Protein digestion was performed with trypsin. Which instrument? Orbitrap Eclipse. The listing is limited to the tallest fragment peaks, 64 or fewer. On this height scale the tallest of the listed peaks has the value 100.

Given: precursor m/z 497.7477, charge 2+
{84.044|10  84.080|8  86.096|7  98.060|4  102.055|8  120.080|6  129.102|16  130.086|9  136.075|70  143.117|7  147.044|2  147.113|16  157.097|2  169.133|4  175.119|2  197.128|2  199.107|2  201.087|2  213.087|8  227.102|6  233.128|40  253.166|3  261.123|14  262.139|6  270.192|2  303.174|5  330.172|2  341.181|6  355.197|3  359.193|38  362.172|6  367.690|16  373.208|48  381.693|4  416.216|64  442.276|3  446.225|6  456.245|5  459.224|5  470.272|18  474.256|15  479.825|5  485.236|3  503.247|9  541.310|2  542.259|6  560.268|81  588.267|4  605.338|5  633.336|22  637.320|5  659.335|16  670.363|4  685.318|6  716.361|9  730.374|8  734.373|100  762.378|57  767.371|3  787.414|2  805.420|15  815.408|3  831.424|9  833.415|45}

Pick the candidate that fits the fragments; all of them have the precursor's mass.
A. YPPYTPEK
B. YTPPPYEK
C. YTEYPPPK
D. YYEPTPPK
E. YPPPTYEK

(A)

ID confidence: secure
Peak labels:
- y1, 147.113
- y3, 373.208
- y4, 474.256
- y5, 637.320
- y6, 734.373
- y6++, 367.690
- y7, 831.424
- y7++, 416.216
- b2, 261.123
- y1-H2O, 129.102
- y1-NH3, 130.086
- y3-H2O, 355.197
- y4-H2O, 456.245
- y6-H2O, 716.361
- a2, 233.128
- int. TP, 199.107
- int. PE, 227.102
- int. PYT, 362.172
- int. PPYT, 459.224
- int. PYTPE, 588.267
- int. PPYTPE, 685.318
- E-H2O immonium, 84.044
- K-NH3 immonium, 84.080
- E immonium, 102.055
- Y immonium, 136.075
Another precursor seems to contribute: IRAEYEAVGGSPDK [z=3] - y2 262.139, b2 270.192, y3 359.193, y4 446.225, b4 470.272, y5 503.247, y6 560.268, b5 633.336, y7 659.335, y8 730.374, b6 762.378, b7 833.415